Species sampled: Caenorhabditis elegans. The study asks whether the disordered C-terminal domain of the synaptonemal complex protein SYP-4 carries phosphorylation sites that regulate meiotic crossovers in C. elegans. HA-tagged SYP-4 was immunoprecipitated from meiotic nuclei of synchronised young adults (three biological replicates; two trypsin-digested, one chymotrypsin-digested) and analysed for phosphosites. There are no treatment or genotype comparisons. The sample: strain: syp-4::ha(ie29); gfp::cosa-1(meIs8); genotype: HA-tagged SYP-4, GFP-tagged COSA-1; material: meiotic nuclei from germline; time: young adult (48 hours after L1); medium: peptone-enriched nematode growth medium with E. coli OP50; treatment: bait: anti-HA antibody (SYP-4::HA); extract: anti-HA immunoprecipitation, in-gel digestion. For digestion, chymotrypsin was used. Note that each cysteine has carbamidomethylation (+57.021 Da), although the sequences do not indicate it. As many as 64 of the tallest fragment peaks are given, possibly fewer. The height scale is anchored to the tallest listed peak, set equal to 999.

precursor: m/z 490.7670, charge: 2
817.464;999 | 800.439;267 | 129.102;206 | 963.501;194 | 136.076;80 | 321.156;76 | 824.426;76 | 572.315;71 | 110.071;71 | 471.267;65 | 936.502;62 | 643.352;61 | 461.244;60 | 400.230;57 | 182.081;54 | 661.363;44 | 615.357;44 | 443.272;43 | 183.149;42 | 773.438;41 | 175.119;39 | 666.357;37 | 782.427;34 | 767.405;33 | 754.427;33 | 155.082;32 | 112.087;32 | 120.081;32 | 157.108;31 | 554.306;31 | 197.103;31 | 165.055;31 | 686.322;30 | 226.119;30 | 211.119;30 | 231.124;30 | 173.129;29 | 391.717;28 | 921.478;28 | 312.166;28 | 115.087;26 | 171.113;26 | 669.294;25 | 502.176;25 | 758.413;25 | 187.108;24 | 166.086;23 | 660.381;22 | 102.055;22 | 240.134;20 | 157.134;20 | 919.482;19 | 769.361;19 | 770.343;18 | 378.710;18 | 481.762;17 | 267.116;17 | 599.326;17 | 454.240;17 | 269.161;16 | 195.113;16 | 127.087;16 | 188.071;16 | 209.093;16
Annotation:
- 182.081: y1 +Y
- 666.357: y6
- 767.405: y7 +T
- 824.426: y8 +G
- 471.267: b5
- 572.315: b6 +T
- 643.352: b7 +A
- 400.230: b8++ +R
- 321.156: y2-NH3
- 197.103: b2-NH3
- 454.240: b5-NH3
- 554.306: b6-H2O
- 782.427: b8-NH3
- 391.717: b8-NH3++
- 443.272: a5
- 615.357: a7
- 481.762: precursor-H2O++
- 112.087: imm(R-NH3)
- 136.076: imm(Y)
Best candidate: RGTGVTARY (99%)
Mass error: -0.5 ppm
Bond coverage: 7 of 8
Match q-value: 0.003
Protein match: ATPase family AAA domain-containing protein 3 (atad-3, Q20748)
Protein's organism: Caenorhabditis elegans
Stretches of unproven order: G4-V5